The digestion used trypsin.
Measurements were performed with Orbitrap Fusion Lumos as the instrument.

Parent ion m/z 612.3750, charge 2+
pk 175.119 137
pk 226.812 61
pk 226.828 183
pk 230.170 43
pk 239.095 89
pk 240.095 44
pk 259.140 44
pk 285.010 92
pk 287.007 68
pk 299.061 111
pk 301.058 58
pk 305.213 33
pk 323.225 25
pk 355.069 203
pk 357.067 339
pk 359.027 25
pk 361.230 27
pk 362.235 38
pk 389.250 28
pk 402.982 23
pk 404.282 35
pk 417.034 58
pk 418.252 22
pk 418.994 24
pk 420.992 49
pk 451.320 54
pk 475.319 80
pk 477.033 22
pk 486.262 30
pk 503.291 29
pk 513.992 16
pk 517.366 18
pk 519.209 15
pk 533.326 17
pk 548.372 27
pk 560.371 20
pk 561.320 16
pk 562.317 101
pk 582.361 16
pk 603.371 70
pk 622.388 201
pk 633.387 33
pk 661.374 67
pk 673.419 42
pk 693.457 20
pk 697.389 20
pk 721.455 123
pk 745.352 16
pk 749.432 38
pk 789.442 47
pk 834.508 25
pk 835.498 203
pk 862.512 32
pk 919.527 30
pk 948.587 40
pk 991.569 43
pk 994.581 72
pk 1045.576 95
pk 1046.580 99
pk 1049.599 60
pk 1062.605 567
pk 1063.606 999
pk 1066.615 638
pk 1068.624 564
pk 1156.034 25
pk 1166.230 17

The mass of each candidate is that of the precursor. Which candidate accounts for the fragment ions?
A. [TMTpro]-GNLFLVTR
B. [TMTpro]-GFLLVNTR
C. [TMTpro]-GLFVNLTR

Best fit: C
Per candidate, the matched b and y ions number 4 for A, 5 for B and 11 for C.

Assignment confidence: confident
Ions assigned:
175.119,y1
389.250,y3
503.291,y4
749.432,y6
862.512,y7
362.235,b1
475.319,b2
622.388,b3
721.455,b4
835.498,b5
948.587,b6
259.140,y2-NH3
486.262,y4-NH3
693.457,a4
603.371,precursor-H2O^2
305.213,tag ion